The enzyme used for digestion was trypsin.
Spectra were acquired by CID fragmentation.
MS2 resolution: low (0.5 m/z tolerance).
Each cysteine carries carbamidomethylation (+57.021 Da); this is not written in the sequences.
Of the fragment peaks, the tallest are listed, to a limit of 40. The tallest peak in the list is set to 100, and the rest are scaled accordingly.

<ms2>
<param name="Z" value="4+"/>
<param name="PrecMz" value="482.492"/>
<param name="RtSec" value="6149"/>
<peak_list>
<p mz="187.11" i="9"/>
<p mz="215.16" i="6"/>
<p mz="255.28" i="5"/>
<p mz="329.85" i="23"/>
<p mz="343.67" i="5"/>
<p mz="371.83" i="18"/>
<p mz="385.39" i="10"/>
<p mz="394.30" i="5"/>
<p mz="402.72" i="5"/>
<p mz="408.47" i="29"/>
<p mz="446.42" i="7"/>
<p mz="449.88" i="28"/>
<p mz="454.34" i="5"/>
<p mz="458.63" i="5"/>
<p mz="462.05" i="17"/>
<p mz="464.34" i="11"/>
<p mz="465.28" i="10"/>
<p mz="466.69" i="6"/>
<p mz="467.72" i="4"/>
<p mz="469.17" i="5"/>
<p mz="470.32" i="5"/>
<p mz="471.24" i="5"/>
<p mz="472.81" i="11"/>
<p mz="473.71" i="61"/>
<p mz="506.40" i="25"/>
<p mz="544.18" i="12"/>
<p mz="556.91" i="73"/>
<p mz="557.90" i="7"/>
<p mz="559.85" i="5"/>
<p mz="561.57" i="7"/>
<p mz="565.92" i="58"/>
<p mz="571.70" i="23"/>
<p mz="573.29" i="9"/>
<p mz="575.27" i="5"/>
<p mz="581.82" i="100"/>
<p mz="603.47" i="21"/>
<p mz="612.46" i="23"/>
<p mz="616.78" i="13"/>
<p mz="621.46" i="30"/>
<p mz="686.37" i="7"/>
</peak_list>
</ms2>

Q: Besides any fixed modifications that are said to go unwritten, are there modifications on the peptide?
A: Yes, report oxidation on M12.

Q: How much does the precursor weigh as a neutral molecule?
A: Neutral mass = 4 × (m/z − 1.00728) = 1925.939 Da.

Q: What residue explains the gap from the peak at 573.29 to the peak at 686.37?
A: Gap of 113.08 observed, consistent with residue mass 113.08 for leucine or isoleucine (L/I).

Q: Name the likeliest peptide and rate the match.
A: TLKDDLETIEGM[+15.9949]KFDR
Certainty: 99%

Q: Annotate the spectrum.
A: 187.11 a_2, 215.16 b_2, 343.67 b_6²⁺, 371.83 y_9³⁺, 385.39 y_6²⁺, 408.47 b_7²⁺, 449.88 y_7²⁺ or b_8-H2O²⁺, 506.40 y_8²⁺ or b_9-H2O²⁺, 556.91 y_9²⁺, 571.70 y_14³⁺ or b_10-NH3²⁺, 573.29 b_5, 612.46 y_10-H2O²⁺, 621.46 y_10²⁺, 686.37 b_6

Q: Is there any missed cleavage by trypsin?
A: Cleavage was missed after K3 and K13, for a total of 2.